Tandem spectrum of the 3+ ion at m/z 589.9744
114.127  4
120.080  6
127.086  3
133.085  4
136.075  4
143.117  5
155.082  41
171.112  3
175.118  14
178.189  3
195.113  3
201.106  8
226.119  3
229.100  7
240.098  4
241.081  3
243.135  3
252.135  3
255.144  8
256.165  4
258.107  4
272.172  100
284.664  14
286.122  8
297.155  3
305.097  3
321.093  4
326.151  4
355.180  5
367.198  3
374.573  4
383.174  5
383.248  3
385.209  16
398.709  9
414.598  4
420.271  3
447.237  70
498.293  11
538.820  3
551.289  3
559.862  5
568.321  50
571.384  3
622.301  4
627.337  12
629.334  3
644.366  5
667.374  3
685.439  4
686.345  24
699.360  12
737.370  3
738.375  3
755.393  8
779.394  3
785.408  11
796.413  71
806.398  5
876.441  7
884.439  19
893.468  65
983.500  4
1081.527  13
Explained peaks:
175.118: y1
272.172: y2
629.334: y5
686.345: y6
785.408: y7
385.209: b4
498.293: b5
627.337: b6
755.393: b7
884.439: b8
983.500: b9
255.144: y2-NH3
367.198: b4-H2O
737.370: b7-H2O
738.375: b7-NH3
256.165: int VVG
Likeliest peptide: AGLE(+14.02)LEQEVVGLEDPR
How sure: 35%
Lower-ranked matches: something unlisted (prob. 65%)

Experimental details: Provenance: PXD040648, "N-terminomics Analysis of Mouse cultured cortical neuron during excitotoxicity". The sample material stems from Mus musculus. Conditions of this sample: strain: C57BL/6; material: primary cortical neurons (embryonic, 7 days in vitro); medium: neurobasal medium with B27; extract: N-terminal peptide enrichment (TAILS); fraction: fraction 1. Protease used: trypsin. These are HCD spectra acquired on LTQ Orbitrap.